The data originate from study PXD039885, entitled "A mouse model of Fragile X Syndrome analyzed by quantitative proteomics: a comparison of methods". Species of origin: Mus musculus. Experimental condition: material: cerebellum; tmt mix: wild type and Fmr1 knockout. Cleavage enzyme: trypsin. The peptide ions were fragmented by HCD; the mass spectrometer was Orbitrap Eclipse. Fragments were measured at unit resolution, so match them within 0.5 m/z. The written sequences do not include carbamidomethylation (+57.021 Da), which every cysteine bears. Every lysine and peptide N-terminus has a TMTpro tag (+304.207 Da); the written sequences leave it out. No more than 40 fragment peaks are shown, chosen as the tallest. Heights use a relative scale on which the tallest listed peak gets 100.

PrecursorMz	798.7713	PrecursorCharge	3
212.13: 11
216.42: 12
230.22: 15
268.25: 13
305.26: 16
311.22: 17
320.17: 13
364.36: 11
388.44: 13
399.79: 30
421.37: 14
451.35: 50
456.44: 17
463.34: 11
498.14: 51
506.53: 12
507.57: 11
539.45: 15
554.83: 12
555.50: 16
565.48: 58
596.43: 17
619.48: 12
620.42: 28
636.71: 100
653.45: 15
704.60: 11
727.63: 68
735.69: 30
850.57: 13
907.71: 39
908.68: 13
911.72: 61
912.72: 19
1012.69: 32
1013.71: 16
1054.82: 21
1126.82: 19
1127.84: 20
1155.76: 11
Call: YAGMALTNLTFGDVANK
Estimated confidence: confident
Chemical formula: C95[13C]14H174N22[15N]4O31S; Calculated mass: 2393.2910 Da; Share of listed intensity explained: 65%; Protein match: Adenomatous polyposis coli protein (Apc, Q61315); Protein positions: 498-514; Measured neutral mass: 2393.292 Da; Order not shown by the fragments: Y1-A2, A5-L6
Peak assignments:
m/z 636.71: y3
m/z 727.63: b4
m/z 911.72: b6
m/z 565.48: y2
m/z 451.35: y1
m/z 907.71: y6
m/z 1012.69: b7
m/z 735.69: y4
m/z 620.42: b9 2+
m/z 1054.82: y7
m/z 1126.82: b8
m/z 912.72: b6 isotope
m/z 596.43: b3
m/z 1013.71: b7 isotope
m/z 539.45: b2
m/z 850.57: y5
m/z 908.68: y6 isotope
m/z 1155.76: y8
m/z 364.36: b4 2+